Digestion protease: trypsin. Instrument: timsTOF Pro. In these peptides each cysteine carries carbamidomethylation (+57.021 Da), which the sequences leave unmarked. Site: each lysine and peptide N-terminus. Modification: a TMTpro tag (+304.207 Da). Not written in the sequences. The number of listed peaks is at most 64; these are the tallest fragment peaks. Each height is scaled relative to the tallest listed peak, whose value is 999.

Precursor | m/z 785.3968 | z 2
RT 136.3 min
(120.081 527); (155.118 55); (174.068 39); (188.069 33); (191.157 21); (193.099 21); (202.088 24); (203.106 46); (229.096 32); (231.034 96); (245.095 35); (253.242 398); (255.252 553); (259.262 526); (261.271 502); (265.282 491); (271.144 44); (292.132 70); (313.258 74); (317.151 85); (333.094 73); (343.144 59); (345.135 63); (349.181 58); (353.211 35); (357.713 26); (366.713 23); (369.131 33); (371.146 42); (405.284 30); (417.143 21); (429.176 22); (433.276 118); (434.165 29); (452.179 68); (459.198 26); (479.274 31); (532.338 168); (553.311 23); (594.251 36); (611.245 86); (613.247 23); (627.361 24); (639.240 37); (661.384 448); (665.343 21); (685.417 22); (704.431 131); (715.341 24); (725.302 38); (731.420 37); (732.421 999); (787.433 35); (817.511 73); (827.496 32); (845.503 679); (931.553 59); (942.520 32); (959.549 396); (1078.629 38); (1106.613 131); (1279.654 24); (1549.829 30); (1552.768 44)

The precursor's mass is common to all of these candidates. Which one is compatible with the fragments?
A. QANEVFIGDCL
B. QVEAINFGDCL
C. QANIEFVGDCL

Best fit: B
Matching the b and y ions to the spectrum gives 3 for A, 9 for B and 3 for C.

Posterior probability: 99%
Annotation: 120.081 Imm-F, 292.132 y_2, 405.284 a_1, 433.276 b_1, 434.165 int NFGD, 532.338 b_2, 611.245 y_5, 661.384 b_3, 732.421 b_4, 817.511 a_5, 827.496 b_5-H2O, 845.503 b_5, 931.553 a_6, 942.520 b_6-NH3, 959.549 b_6, 1106.613 b_7